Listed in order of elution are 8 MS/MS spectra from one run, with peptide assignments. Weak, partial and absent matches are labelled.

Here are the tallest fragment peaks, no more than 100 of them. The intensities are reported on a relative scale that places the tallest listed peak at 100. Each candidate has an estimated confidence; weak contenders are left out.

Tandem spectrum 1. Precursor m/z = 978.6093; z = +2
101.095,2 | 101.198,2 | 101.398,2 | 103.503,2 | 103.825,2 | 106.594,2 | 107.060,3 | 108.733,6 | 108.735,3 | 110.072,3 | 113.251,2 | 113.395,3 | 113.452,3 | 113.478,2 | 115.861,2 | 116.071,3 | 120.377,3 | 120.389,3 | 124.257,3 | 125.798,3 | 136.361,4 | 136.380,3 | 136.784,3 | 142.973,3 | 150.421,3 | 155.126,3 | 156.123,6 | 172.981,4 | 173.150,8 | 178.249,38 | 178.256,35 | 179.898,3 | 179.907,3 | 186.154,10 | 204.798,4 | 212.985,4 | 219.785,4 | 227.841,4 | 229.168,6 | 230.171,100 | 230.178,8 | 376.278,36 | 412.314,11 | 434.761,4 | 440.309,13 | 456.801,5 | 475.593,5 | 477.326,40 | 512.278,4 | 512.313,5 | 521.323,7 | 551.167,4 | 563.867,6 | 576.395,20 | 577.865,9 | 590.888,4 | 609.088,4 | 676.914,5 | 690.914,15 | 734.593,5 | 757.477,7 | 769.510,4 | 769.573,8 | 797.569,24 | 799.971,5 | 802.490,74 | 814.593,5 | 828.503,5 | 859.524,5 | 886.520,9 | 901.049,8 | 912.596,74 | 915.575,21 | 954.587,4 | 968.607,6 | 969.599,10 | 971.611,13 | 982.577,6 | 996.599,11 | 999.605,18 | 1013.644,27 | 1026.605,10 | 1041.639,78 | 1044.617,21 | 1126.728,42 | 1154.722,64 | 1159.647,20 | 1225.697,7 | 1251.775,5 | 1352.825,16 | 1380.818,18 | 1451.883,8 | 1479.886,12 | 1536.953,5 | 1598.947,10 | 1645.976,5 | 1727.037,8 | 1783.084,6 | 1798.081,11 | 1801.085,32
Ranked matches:
1) (tmt)-PLK(tmt)DELPEVTK(tmt) (prob. 0.99)
Assigned peaks: tag ion 230.171, y1 376.278, a2 412.314, b2 440.309, y2 477.326, b5-H2O 2+ 512.313, b5 2+ 521.323, y3 576.395, b6 2+ 577.865, b8 2+ 690.914, a3 769.573, b3 797.569, y5 802.490, b4 912.596, y6 915.575, prec-H2O 2+ 969.599, a5 1013.644, y7-H2O 1026.605, b5 1041.639, y7 1044.617, a6 1126.728, b6 1154.722, y8 1159.647, b7 1251.775, a8 1352.825, b8 1380.818, b9 1479.886

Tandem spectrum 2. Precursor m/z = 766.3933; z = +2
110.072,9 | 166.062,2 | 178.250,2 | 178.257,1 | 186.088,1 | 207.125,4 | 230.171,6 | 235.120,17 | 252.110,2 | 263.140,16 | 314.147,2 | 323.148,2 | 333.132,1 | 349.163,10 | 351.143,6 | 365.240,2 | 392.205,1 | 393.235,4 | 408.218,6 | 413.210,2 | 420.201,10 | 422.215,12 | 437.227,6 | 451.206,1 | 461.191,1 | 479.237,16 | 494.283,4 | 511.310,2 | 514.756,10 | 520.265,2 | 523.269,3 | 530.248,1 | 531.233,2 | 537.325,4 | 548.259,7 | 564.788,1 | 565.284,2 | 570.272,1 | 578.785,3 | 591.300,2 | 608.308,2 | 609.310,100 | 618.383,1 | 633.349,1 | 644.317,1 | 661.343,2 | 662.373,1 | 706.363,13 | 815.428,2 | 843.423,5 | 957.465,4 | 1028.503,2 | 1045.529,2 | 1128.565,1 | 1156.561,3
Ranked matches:
1) (tmt)-YTDPHNAQLPF (prob. 0.99)
Assigned peaks: imm. H 110.072, internal NA 186.088, internal PH-CO 207.125, tag ion 230.171, internal PH 235.120, internal HN 252.110, y2 263.140, internal NAQ 314.147, internal HNA 323.148, internal PHN 349.163, a1 365.240, b1 393.235, b5-H2O 2+ 413.210, internal PHNA 420.201, b5 2+ 422.215, internal HNAQ 451.206, b6 2+ 479.237, b2 494.283, b7 2+ 514.756, internal PHNAQ 548.259, b8 2+ 578.785, b3-H2O 591.300, b3 609.310, internal PHNAQL 661.343, b4 706.363, a5 815.428, b5 843.423, b6 957.465, b7 1028.503, a8 1128.565, b8 1156.561

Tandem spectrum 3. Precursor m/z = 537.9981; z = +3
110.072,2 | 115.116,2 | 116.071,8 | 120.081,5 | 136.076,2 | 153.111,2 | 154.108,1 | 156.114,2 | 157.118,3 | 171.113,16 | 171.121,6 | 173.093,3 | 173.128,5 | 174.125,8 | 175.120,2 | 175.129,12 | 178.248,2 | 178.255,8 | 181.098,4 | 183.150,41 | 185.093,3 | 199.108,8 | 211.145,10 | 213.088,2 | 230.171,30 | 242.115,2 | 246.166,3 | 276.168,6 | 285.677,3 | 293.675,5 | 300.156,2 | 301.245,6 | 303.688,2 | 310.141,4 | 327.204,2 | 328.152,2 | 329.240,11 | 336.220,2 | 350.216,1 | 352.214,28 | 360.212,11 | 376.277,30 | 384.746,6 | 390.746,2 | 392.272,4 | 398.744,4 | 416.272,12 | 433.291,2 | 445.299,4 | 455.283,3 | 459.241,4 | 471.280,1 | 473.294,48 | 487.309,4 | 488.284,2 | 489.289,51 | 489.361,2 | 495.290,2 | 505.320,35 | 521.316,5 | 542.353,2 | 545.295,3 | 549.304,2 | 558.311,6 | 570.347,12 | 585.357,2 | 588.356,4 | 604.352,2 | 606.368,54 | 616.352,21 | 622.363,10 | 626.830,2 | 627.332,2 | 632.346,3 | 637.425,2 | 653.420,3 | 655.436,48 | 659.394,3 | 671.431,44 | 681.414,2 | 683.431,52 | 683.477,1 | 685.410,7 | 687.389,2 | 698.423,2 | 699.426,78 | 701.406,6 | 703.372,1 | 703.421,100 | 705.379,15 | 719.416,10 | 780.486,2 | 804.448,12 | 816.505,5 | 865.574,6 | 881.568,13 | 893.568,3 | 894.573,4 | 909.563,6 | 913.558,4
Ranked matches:
1) (tmt)-VSGP(ox)IPLPTEK(tmt) (prob. 0.60)
Assigned peaks: internal PT-CO 171.113, internal PT-H2O 181.098, internal IP-CO 183.150, internal PT 199.108, internal IP 211.145, tag ion 230.171, a1 301.245, y3 2+ 303.688, internal PTE-H2O 310.141, internal PTE 328.152, b1 329.240, y4 2+ 352.214, y1 376.277, b2 416.272, a3 445.299, b3-H2O 455.283, b3 473.294, y2-H2O 487.309, y2 505.320, y8 2+ 570.347, y3-H2O 588.356, y3 606.368, a5 671.431, b5-H2O 681.414, y4-H2O 685.410, b5 699.426, y4 703.421, y5 816.505, a7 881.568, b7 909.563, y6 913.558

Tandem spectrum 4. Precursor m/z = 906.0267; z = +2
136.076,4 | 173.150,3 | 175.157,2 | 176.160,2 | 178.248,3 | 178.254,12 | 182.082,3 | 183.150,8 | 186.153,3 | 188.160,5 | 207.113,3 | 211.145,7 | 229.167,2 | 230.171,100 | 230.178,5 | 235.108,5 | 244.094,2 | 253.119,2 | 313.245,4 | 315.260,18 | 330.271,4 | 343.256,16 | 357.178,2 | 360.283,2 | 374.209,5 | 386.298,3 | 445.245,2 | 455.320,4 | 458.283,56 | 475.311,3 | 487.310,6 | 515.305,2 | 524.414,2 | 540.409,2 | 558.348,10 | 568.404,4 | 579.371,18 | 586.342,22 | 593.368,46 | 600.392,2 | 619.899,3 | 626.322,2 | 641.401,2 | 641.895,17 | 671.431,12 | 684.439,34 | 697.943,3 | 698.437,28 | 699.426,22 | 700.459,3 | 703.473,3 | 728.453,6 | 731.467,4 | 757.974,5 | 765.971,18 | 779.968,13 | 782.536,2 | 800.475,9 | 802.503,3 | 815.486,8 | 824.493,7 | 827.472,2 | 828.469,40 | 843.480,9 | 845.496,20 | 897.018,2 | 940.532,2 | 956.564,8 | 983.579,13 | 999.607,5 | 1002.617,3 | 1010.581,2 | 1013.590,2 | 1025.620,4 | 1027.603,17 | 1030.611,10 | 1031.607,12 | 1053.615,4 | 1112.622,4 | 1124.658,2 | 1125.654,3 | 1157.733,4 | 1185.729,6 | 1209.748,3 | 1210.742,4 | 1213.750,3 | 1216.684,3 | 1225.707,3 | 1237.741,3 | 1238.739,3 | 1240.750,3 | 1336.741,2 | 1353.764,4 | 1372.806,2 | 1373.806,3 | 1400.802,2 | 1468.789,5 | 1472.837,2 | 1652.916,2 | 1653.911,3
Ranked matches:
1) (tmt)-IDQLEK(tmt)PIYAY (prob. 0.99)
Assigned peaks: imm. Y 136.076, y1 182.082, internal PI-CO 183.150, internal PI 211.145, tag ion 230.171, y2-H2O 235.108, internal DQ 244.094, y2 253.119, a1 315.260, b1 343.256, internal DQL 357.178, internal PIY 374.209, internal PIYA 445.245, internal K(tmt)P 455.320, b2 458.283, internal EK(tmt) 487.310, a3 558.348, internal K(tmt)PI 568.404, b3 586.342, b6 2+ 593.368, internal LEK(tmt) 600.392, y5 626.322, b7 2+ 641.895, a4 671.431, b8 2+ 698.437, b4 699.426, internal QLEK(tmt) 728.453, internal K(tmt)PIY 731.467, b9 2+ 779.968, a5 800.475, b10 2+ 815.486, b5 828.469, prec-H2O 2+ 897.018, y6 983.579, y7 1112.622, a6 1157.733, b6 1185.729, y8 1225.707, y9-NH3 1336.741, y9 1353.764, y10 1468.789

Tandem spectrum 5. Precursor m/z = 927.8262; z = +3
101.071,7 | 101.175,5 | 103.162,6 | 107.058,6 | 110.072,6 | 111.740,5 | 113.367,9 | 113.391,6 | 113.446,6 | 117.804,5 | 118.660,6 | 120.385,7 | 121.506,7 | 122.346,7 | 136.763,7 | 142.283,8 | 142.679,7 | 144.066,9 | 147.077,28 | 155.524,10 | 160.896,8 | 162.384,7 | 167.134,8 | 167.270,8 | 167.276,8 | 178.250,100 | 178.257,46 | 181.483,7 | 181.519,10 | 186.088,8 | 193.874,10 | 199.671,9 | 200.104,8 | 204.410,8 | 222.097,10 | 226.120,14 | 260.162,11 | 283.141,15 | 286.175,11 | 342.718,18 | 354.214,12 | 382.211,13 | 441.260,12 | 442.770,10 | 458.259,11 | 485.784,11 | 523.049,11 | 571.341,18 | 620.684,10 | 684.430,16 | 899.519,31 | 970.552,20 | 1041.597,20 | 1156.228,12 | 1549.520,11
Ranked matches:
1) (tmt)-NNILSQAAQAM(ox)LAQANQQPQGVLQ (prob. 0.80)
2) (tmt)-NNILSQAAQAMLAQANQQP(ox)QGVLQ (prob. 0.10)
Assigned peaks for the leading candidate: imm. Q 101.071, y1 147.077, y2 260.162, internal PQG 283.141, internal PQGV 382.211, b2 458.259, b3 571.341, b4 684.430, b6 899.519, b7 970.552, b8 1041.597

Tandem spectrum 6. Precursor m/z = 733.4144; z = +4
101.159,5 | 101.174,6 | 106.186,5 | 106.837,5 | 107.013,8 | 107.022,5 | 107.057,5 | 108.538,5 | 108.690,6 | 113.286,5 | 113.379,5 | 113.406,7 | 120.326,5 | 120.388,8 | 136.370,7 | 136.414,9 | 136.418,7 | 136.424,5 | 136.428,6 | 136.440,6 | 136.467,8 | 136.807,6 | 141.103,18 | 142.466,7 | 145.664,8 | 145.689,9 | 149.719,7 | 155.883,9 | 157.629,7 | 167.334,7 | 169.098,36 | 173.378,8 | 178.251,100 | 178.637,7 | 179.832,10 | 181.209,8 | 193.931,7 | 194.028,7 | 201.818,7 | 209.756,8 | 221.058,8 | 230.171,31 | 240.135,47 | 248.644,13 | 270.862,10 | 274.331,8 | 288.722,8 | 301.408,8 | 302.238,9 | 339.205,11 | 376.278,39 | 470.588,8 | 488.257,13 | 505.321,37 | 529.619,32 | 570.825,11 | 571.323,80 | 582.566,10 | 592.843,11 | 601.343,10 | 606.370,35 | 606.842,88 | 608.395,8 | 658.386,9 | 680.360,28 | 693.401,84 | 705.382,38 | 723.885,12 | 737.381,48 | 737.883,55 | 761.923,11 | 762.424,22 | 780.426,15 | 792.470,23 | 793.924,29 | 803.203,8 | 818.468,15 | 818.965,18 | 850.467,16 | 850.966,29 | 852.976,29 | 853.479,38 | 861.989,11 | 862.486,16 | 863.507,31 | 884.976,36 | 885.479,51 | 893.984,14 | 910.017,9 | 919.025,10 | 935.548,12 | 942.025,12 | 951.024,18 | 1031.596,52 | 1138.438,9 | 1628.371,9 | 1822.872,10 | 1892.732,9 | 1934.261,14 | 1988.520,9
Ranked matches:
1) (tmt)-GVREELK(succ)AM(ox)NLLSLPAAVSTEK(tmt) (prob. 0.85)
Assigned peaks: internal PA-CO 141.103, internal PA 169.098, tag ion 230.171, internal PAA 240.135, internal PAAV 339.205, y1 376.278, internal M(ox)NLL 488.257, y2 505.321, b11 3+ 529.619, b7 2+ 571.323, y3 606.370, b8 2+ 606.842, b9 2+ 680.360, y4 693.401, b10 2+ 737.381, b10 2+ iso1 737.883, y5 792.470, b11 2+ 793.924, b12 2+ 850.467, y14-H2O 2+ 850.966, y6 863.507, b13-H2O 2+ 884.976, b13-NH3 2+ 885.479, b13 2+ 893.984, b14-NH3 2+ 942.025, y8 1031.596

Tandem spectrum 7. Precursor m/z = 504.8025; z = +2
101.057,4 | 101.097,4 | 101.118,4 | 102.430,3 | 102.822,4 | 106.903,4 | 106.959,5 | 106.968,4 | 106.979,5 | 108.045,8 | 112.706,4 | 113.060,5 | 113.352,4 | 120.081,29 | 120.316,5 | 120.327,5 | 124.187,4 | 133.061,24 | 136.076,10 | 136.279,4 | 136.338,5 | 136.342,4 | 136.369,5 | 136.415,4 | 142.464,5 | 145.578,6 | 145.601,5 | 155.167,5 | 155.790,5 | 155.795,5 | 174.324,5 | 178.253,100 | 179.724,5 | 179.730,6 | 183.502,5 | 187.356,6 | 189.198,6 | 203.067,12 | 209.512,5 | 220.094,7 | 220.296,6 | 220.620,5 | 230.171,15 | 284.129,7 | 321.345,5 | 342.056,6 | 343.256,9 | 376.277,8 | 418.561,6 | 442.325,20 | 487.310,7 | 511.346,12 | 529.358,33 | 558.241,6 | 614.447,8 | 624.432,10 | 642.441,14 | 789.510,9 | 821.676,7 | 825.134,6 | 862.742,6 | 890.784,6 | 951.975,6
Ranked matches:
1) (tmt)-LVSLFSN (prob. 0.99)
Assigned peaks: imm. F 120.081, y1 133.061, y2-NH3 203.067, y2 220.094, tag ion 230.171, b1 343.256, b2 442.325, b3-H2O 511.346, b3 529.358, a4 614.447, b4-H2O 624.432, b4 642.441, b5 789.510

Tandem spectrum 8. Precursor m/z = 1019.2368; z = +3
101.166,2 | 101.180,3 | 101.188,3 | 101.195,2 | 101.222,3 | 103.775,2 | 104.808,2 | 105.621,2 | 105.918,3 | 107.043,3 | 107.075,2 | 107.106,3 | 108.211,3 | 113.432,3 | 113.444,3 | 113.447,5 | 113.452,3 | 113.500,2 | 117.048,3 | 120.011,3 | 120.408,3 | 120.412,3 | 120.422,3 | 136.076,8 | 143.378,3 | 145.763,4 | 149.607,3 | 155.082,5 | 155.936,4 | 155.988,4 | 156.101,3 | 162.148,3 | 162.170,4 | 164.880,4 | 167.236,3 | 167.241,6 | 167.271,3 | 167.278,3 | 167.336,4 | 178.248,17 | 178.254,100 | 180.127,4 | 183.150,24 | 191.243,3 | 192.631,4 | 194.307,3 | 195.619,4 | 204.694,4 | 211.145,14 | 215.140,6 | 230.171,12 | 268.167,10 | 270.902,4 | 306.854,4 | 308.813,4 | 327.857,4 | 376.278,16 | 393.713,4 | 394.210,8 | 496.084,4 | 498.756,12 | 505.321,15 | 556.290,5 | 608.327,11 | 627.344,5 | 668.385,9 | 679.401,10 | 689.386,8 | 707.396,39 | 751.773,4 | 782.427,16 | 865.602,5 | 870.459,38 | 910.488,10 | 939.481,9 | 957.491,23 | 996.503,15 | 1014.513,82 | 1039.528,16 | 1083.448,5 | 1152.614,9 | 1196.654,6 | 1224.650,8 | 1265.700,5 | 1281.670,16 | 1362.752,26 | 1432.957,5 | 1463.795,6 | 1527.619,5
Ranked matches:
1) (tmt)-AYGSVYSGPIGVVITPLLEQNYEK(tmt) (prob. 0.99)
Assigned peaks: imm. Y 136.076, internal GP 155.082, y1-NH3 2+ 180.127, internal PI-CO 183.150, internal PI 211.145, internal IT 215.140, tag ion 230.171, internal GPI 268.167, y1 376.278, y2 505.321, b4 608.327, y3 668.385, a5 679.401, b5-H2O 689.386, b5 707.396, y4 782.427, b6 870.459, y5 910.488, b7-H2O 939.481, b7 957.491, b8-H2O 996.503, b8 1014.513, y6 1039.528, y7 1152.614, a10 1196.654, b10 1224.650, y8 1265.700, b11 1281.670, y9 1362.752, y10 1463.795

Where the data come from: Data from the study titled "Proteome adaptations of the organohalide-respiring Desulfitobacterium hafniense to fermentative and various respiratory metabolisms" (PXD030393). Derived from Desulfitobacterium hafniense DCB-2. Sample conditions: strain: DCB-2; material: cells; extract: OFF-Gel peptide fraction; fraction: 03. The proteins had been digested by trypsin. The peptide ions were fragmented by HCD; the mass spectrometer was Orbitrap Fusion Lumos.